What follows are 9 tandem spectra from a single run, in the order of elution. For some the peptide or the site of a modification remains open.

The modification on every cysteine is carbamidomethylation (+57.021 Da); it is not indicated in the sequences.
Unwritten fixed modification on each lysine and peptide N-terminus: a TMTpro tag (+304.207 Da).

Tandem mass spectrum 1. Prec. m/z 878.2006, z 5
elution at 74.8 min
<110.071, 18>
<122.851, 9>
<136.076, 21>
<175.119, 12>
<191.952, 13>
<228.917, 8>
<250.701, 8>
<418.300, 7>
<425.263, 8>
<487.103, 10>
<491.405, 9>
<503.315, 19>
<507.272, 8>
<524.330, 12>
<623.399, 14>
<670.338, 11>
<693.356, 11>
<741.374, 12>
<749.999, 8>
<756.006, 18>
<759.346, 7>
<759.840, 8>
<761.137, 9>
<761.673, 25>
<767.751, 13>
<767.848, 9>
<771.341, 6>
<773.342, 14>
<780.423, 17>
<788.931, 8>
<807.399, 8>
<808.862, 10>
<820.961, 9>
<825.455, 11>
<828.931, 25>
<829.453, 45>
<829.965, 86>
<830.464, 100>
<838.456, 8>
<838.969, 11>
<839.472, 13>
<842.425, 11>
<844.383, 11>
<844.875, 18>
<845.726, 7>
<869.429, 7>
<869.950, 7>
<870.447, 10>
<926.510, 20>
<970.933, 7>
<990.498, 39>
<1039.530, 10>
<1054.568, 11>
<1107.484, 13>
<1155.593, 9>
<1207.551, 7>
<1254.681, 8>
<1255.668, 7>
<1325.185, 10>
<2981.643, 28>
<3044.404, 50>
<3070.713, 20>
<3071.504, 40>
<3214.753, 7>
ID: SDYATYS(+79.97)NSN(+0.98)HAAPSSNASPPEGFASHSLQTSDVVIHR (25%); or SDYATYS(+79.97)N(+0.98)SNHAAPSSNASPPEGFASHSLQTSDVVIHR (25%); or SDYATY(+79.97)SNSNHAAPSSNASPPEGFASHSLQTSDVVIHR as its M+1 isotope (20%); or SDYATYSNSNHAAPSSNAS(+79.97)PPEGFASHSLQTSDVVIHR as its M+1 isotope (5%)
Interpreted peaks, assuming the first: immonium H at 110.071, immonium Y at 136.076, y1+ at 175.119, y3+ at 425.263, b2+ at 507.272, y4+ at 524.330, y5+ at 623.399, b3+ at 670.338, b4+ at 741.374, y7+ at 825.455, b5+ at 842.425, y8+ at 926.510, b16-H3PO4++ at 970.933, y18++ at 990.498, y9+ at 1054.568, y11+ at 1254.681

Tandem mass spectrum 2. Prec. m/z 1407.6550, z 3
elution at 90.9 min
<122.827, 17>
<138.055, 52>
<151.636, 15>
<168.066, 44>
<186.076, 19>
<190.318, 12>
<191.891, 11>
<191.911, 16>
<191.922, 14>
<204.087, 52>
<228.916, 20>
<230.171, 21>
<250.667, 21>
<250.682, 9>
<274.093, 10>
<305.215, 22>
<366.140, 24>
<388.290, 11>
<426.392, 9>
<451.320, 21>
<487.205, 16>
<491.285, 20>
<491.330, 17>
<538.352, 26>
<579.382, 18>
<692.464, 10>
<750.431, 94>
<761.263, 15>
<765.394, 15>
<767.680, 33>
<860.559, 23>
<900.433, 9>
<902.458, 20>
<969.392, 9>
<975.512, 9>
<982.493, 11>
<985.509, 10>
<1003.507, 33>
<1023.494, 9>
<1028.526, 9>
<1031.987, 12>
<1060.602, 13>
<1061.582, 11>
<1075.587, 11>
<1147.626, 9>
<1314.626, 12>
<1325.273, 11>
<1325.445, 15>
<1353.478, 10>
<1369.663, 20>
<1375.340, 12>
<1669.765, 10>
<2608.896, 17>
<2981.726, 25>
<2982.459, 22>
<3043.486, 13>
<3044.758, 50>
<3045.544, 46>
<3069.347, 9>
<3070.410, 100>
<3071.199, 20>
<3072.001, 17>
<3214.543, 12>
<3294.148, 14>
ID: TETEHTPAVCNVS(+79.97)SVQN(+0.98)GIMLVHTDSYDPDSK (50%); or TETEHTPAVCNVS(+79.97)SVQNGIMLVHTDSYDPDSK as its M+1 isotope (10%); or TETEHTPAVCNVSS(+79.97)VQNGIMLVHTDSYDPDSK as its M+1 isotope (10%); or TETEHT(+79.97)PAVCNVSSVQNGIMLVHTDSYDPDSK as its M+1 isotope (10%)
Interpreted peaks, assuming the first: intact tag at 305.215, y1+ at 451.320, y2+ at 538.352, y4+ at 750.431, b4+ at 765.394, b14-H3PO4++ at 900.433, b5+ at 902.458, a6+ at 975.512, y15-H2O++ at 982.493, b6+ at 1003.507, y6+ at 1028.526, b27-H2O++ at 1669.765

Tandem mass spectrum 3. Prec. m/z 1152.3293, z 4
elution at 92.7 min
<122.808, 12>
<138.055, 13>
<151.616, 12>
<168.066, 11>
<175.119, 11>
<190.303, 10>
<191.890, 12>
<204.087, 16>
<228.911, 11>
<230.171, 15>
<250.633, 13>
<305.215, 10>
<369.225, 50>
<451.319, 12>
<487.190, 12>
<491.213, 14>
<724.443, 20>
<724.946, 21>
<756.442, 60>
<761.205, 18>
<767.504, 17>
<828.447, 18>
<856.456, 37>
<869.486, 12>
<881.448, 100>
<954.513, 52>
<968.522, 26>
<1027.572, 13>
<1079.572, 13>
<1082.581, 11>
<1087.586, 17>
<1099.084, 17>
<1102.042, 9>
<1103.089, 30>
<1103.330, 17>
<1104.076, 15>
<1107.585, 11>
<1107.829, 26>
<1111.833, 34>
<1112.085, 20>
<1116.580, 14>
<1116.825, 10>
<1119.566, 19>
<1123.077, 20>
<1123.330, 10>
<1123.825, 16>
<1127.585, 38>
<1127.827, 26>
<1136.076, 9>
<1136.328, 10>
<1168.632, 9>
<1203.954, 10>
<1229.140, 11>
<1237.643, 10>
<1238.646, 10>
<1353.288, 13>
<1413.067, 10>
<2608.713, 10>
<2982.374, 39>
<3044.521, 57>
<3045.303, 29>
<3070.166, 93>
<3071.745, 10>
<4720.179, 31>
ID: GEAM(+15.99)ATVVKPEES(+79.97)PAEVTS(+79.97)PVGPEKDPGSAAEPPR as its M+1 isotope (85%); or GEAM(+15.99)ATVVKPEES(+79.97)PAEVT(+79.97)SPVGPEKDPGSAAEPPR as its M+1 isotope (5%)
Modifications: oxidation on M4, phosphorylation on S13 and phosphorylation on S19 | Theoretical neutral mass: 4604.2580 Da | Bond coverage: 7 of 34
Interpreted peaks, assuming the first: y1+ at 175.119, intact tag at 305.215, y3+ at 369.225, b9++ at 756.442, y14++ at 856.456, b11++ at 869.486, y16++ at 954.513, b13-H3PO4++ at 968.522, b8+ at 1079.572, precursor-H3PO4++++ at 1127.585, precursor-H3PO4++++ 13C at 1127.827, precursor-CH4SO++++ at 1136.076, precursor-CH4SO++++ 13C at 1136.328, y22-H3PO4++ at 1237.643

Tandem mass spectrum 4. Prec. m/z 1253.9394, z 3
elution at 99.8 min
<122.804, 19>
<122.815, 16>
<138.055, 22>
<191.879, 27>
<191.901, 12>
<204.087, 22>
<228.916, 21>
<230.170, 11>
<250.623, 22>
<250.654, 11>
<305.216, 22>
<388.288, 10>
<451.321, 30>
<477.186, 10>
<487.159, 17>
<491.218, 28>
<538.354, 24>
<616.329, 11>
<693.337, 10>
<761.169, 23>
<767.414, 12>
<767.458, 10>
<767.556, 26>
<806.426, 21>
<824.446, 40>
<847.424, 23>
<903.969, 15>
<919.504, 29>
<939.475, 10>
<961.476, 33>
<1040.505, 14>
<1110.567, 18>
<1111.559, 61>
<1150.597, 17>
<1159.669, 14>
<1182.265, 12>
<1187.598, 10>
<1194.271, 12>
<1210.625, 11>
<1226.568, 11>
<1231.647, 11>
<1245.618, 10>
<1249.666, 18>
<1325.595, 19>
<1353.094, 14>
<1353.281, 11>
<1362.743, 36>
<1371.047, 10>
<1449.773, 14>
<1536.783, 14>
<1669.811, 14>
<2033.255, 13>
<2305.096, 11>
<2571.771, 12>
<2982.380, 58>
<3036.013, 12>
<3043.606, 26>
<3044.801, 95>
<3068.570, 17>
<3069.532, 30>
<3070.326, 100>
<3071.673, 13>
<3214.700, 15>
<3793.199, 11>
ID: GSDELLSGSVLSSPNSNMS(+79.97)GM(+15.99)VVTAN(+0.98)GNDSK (90%)
Modifications: phosphorylation on S19, oxidation on M21 and deamidation on N26 | Theoretical neutral mass: 3758.7513 Da | Bond coverage: 14 of 30
Interpreted peaks: intact tag at 305.216, y1+ at 451.321, y2+ at 538.354, b4+ at 693.337, y4+ at 767.414, b5+ at 806.426, y5+ at 824.446, b6+ at 919.504, y6+ at 939.475, y8+ at 1111.559, b9+ at 1150.597, y9+ at 1210.625, b10-H2O+ at 1231.647, b10+ at 1249.666, b11+ at 1362.743, b12+ at 1449.773

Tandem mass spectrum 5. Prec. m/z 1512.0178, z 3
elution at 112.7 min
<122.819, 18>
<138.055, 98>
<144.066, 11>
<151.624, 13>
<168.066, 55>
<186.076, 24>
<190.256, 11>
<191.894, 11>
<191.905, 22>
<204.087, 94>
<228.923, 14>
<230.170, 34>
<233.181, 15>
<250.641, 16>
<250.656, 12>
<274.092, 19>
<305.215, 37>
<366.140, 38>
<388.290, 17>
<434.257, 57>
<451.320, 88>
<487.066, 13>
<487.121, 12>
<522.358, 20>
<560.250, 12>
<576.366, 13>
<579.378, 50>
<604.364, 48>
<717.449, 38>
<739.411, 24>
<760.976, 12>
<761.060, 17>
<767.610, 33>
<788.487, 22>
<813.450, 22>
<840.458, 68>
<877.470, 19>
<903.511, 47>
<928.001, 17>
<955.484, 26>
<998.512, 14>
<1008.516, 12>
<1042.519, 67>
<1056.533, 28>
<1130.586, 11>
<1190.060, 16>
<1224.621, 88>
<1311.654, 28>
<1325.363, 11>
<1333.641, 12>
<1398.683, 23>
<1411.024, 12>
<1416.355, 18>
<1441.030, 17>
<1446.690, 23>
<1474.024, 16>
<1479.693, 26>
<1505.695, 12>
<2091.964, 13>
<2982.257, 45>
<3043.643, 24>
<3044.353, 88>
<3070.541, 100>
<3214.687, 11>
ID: EGILADCEKETCSPVS(+79.97)EGEEFS(+79.97)SPATN(+0.98)TCGAK (90%)
Modifications: phosphorylation on S16, phosphorylation on S22 and deamidation on N27 | Theoretical neutral mass: 4533.0133 Da | Bond coverage: 16 of 31
Interpreted peaks: intact tag at 305.215, b1+ at 434.257, y1+ at 451.320, y2+ at 522.358, a3+ at 576.366, y3+ at 579.378, b3+ at 604.364, b4+ at 717.449, y4+ at 739.411, b5+ at 788.487, y5+ at 840.458, b10++ at 877.470, b6+ at 903.511, b11++ at 928.001, y6+ at 955.484, b13-H2O++ at 1042.519, y7+ at 1056.533, y9+ at 1224.621, y10+ at 1311.654, b21-H3PO4++ at 1479.693

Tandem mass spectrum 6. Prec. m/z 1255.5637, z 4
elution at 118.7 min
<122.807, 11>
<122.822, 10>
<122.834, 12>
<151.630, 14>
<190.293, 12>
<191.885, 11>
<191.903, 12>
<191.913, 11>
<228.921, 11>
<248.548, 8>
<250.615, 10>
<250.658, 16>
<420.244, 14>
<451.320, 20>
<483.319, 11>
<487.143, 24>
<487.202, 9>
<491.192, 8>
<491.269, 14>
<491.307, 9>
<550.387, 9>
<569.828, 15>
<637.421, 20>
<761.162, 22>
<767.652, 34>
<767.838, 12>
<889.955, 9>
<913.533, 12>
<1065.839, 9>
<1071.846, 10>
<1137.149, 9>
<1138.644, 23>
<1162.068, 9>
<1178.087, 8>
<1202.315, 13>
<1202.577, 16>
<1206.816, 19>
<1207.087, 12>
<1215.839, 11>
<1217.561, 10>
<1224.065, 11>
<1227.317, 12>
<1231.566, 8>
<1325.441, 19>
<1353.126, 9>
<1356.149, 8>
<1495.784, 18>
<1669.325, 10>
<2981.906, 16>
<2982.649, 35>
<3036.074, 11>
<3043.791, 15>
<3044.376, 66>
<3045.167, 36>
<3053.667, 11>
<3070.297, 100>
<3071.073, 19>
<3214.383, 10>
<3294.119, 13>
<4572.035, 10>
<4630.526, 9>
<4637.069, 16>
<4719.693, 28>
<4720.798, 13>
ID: unknown

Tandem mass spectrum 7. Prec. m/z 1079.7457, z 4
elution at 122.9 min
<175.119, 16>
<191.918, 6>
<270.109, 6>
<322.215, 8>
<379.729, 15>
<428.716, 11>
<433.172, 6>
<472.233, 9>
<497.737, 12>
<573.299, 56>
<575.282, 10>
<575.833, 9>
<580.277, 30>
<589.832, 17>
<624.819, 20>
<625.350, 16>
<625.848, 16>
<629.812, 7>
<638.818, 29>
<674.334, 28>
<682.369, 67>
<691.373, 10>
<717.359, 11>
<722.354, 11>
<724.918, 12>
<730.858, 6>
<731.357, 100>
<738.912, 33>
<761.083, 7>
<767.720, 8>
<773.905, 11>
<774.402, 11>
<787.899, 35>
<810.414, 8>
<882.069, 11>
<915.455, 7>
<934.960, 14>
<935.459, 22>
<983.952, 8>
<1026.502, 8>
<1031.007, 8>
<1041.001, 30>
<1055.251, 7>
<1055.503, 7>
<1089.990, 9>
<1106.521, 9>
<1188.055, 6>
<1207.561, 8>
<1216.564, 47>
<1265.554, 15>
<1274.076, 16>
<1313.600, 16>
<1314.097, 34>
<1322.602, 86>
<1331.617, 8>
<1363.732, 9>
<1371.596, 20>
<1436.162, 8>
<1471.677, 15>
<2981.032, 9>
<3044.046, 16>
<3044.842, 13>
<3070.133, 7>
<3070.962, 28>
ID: RLS(+79.97)DSSFVANLPN(+0.98)GYMPDLQRPES(+79.97)SSSSPASPATER (90%)
Modifications: phosphorylation on S3, deamidation on N13 and phosphorylation on S24 | Theoretical neutral mass: 4314.9466 Da | Bond coverage: 11 of 35
Interpreted peaks: y1+ at 175.119, internal PN(+0.98)G at 270.109, b3-H3PO4++ at 322.215, b4-H3PO4++ at 379.729, b4++ at 428.716, internal PN(+0.98)GY at 433.172, b5++ at 472.233, y5+ at 573.299, b7-H2O++ at 580.277, b8-H3PO4++ at 589.832, b9-H3PO4++ at 625.350, b9-H3PO4++ 13C at 625.848, b8-H2O++ at 629.812, b8++ at 638.818, b9++ at 674.334, b10-H3PO4++ at 682.369, b10-H2O++ at 722.354, b11-H3PO4++ at 738.912, b11++ at 787.899, y8-H2O+ at 810.414, y9+ at 915.455, y18-H3PO4++ at 934.960, y18-H3PO4++ 13C at 935.459, y18++ at 983.952, y20-H3PO4++ at 1041.001, precursor-H3PO4++++ at 1055.251, precursor-H3PO4++++ 13C at 1055.503, y20++ at 1089.990, y21-H3PO4++ at 1106.521, y22-H3PO4++ at 1188.055, y23-H3PO4++ at 1216.564, y23++ at 1265.554, y24-H3PO4++ at 1274.076, y25-H3PO4++ at 1322.602, b10-H3PO4+ at 1363.732, y25++ at 1371.596, y27-H3PO4++ at 1436.162, y15-H3PO4+ at 1471.677

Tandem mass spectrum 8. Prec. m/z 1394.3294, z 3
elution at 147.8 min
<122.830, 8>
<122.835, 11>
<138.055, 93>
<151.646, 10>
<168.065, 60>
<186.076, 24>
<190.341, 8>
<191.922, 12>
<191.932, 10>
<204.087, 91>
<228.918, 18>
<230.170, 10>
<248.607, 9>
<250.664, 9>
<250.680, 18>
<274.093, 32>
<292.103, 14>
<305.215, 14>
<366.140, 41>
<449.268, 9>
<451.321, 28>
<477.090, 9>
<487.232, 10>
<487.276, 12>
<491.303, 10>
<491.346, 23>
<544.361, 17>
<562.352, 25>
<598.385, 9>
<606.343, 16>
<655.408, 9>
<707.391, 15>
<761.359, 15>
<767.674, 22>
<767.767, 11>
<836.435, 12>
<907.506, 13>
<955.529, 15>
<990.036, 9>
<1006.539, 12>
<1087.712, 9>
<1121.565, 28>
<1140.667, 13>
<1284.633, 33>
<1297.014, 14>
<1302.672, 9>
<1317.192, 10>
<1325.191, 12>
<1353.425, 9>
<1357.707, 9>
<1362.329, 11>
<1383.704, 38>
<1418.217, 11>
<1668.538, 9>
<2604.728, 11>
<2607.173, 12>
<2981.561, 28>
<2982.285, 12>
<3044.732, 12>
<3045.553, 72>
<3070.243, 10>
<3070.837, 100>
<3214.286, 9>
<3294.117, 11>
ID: unassigned

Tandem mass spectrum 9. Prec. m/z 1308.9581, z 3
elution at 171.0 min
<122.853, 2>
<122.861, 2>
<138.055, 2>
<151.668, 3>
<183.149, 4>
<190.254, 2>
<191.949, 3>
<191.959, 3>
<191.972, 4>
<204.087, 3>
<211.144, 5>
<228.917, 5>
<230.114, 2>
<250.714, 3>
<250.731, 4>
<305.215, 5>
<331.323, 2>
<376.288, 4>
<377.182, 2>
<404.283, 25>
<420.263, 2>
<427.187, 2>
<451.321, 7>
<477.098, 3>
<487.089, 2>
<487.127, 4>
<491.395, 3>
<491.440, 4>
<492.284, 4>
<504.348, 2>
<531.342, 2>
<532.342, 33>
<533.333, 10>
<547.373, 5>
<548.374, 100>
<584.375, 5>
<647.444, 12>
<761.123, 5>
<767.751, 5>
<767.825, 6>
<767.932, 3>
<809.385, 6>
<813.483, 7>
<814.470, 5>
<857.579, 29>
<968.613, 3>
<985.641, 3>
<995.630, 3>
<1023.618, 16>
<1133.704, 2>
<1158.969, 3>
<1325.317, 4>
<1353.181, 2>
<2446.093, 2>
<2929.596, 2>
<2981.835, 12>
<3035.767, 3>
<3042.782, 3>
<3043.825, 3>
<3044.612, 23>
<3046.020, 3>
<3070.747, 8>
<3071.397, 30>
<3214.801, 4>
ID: VQPPSPLPS(+79.97)S(+79.97)IDSNSS(+79.97)PEEATQFQPIVPK (10%); or VQPPSPLPS(+79.97)SIDSNS(+79.97)S(+79.97)PEEATQFQPIVPK (10%); or VQPPSPLPS(+79.97)SIDS(+79.97)NSS(+79.97)PEEATQFQPIVPK (10%); or VQPPSPLPSS(+79.97)IDSNS(+79.97)S(+79.97)PEEATQFQPIVPK (5%)
Interpreted peaks, assuming the first: internal PL-CO at 183.149, internal PL at 211.144, internal TQ at 230.114, intact tag at 305.215, a1+ at 376.288, internal TQF at 377.182, b1+ at 404.283, y1+ at 451.321, internal PPSPL at 492.284, a2+ at 504.348, y2-NH3+ at 531.342, b2+ at 532.342, y2+ at 548.374, y3+ at 647.444, b5+ at 813.483, y5+ at 857.579, y6-NH3+ at 968.613, y6+ at 985.641, b7+ at 1023.618

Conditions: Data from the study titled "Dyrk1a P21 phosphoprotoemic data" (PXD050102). Species: Mus musculus. The study characterises knock-in mice carrying a human autism-linked Dyrk1a frameshift mutation (I48K) and tests whether early chronic lithium treatment rescues their phenotypes. Whole-brain phospho-proteomes were compared between wild-type and mutant mice, vehicle- or lithium-treated, at postnatal day 21. Only two fraction runs are deposited, so each run likely holds several conditions. Whole brains snap-frozen, trypsin-digested, fractionated by solid-phase extraction; phosphopeptides enriched by site-specific antibody immunoaffinity (protein A beads); LC-MS/MS on Orbitrap Fusion. Sample conditions: material: whole brain; time: postnatal day 21; extract: phosphopeptide immunoaffinity enrichment. Digestion was done with trypsin. Setup: Orbitrap Fusion, HCD.